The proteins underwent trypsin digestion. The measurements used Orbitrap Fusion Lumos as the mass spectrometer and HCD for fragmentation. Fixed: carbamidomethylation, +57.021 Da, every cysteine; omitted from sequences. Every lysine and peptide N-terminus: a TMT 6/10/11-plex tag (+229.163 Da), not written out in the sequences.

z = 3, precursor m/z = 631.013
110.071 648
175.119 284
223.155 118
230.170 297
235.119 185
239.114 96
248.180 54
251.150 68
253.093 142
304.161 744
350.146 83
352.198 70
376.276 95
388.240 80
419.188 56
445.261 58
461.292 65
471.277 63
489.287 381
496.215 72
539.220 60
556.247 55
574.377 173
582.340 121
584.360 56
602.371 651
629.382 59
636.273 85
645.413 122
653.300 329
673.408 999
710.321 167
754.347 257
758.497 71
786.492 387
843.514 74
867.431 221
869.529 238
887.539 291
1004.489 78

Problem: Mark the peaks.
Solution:
  175.119 y(1)
  304.161 y(2)
  419.188 y(3)
  556.247 y(4)
  653.300 y(5)
  754.347 y(6)
  867.431 y(7)
  1004.489 y(8)
  388.240 b(2)
  489.287 b(3)
  602.371 b(4)
  673.408 b(5)
  786.492 b(6)
  887.539 b(7)
  539.220 y(4)-17
  636.273 y(5)-17
  471.277 b(3)-18
  584.360 b(4)-18
  869.529 b(7)-18
  461.292 a(3)
  574.377 a(4)
  645.413 a(5)
  758.497 a(6)
  223.155 internal HI-28
  235.119 internal PH
  239.114 internal TH
  251.150 internal HI
  253.093 internal HD
  350.146 internal PHD
  352.198 internal LTH
  110.071 immonium H
  230.170 whole tag

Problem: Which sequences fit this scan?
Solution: GTTLALTHITPHDER [0.99]

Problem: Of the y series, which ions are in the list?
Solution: y1, y2, y3, y4, y5, y6, y7 and y8.

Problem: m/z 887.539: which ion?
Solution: Assignment for m/z 887.539: b(7), i.e. the first 7 residues (GTTLALT), charge 1+.

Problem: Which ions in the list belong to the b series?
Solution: b2, b3, b4, b5, b6 and b7.

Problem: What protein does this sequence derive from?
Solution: Cell surface glycoprotein MUC18 (MCAM, A0A8D0R2S8), residues 235 to 249; it is shared, with other genes numbering 10.